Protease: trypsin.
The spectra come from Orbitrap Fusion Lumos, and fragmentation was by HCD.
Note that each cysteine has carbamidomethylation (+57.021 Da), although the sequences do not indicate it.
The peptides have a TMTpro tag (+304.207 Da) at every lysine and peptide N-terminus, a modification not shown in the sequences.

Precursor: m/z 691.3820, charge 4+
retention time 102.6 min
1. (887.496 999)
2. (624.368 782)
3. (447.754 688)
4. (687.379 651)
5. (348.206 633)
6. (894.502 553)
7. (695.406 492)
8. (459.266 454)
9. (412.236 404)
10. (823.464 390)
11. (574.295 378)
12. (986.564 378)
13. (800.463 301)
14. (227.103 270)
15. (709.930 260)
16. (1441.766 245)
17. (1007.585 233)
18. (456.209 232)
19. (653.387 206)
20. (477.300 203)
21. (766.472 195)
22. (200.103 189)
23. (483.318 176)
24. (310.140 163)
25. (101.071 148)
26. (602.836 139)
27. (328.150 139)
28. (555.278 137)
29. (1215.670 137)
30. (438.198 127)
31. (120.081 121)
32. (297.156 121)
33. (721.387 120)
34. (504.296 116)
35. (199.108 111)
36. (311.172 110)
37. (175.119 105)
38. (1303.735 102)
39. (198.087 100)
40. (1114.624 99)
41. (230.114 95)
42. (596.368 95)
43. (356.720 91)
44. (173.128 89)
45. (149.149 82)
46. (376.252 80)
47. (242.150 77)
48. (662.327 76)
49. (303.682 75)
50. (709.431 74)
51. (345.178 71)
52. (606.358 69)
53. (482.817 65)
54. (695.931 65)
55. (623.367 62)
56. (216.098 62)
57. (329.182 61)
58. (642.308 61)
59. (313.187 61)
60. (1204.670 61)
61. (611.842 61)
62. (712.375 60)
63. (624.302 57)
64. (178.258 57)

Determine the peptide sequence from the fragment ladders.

Neutral mass 2761.499 Da (precursor m/z 691.3820, 4+).

y series, read from the C-terminus, starting from water plus a proton (19.018):
y1 175.119: +156.101 = R
y? 459.266: +284.147 = maybe F + H, or Q + R; order not shown
y? 574.295: +115.029 = D
y? 687.379: +113.084 = L/I
y? 800.463: +113.084 = L/I
y? 887.496: +87.033 = S
y? 986.564: +99.068 = V
y? 1114.624: +128.060 = Q
y? 1215.670: +101.046 = T
y? 1441.766: +226.096 = maybe E + P; order not shown
From the final y ion to the whole peptide (MH+): 1320.74 = a gap of unknown composition

b ladder, read from the N-terminal end, beginning with a proton (1.007):
b1 376.252: +375.245 = A with the terminal +304.21
b2 477.300: +101.048 = T
b3 624.368: +147.068 = F
b4 695.406: +71.038 = A
b5 823.464: +128.058 = Q
b6 894.502: +71.038 = A
b7 1007.585: +113.083 = L/I

Across the two ladders, b 1007.585 to the complement of y 1441.766: 314.16 = a gap of unknown composition

Partial sequence: ATFAQAL{314.16}{226.096}TQVSLLD{284.147}R. Mass does not tell L from I, so L stands for either.

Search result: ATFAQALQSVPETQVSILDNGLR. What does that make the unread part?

- QSV: calculated 314.159, observed 314.16
- PE: calculated 226.095, observed 226.096
- NGL: calculated 284.148, observed 284.147
Its calculated mass is 2761.493 Da, and the precursor gives 2761.499.

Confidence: 99%
Ion assignments: 887.50 [y8]; 624.37 [b3]; 687.38 [y6]; 894.50 [b6]; 695.41 [b4]; 459.27 [y4]; 823.46 [b5]; 574.30 [y5]; 986.56 [y9]; 800.46 [y7]; 227.10 [internal-PE]; 1441.77 [y13]; 1007.59 [b7]; 456.21 [internal-PETQ]; 477.30 [b2]; 200.10 [internal-AQ]; 310.14 [internal-PET-18]; 101.07 [immonium Q]; 328.15 [internal-PET]; 555.28 [internal-PETQV]; 1215.67 [y11]; 120.08 [immonium F]; 721.39 [y13^2]; 199.11 [internal-PE-28]; 311.17 [internal-LQS-18]; 175.12 [y1]; 1303.74 [b10-18]; 198.09 [internal-QS-18]; 1114.62 [y10]; 230.11 [internal-TQ]; 596.37 [a3]; 376.25 [b1]; 242.15 [internal-LQ]; 606.36 [b3-18]; 216.10 [internal-QS]; 329.18 [internal-LQS]; 642.31 [internal-PETQVS]; 313.19 [internal-QAL]; 1204.67 [b9-18]; 712.38 [y13-18^2]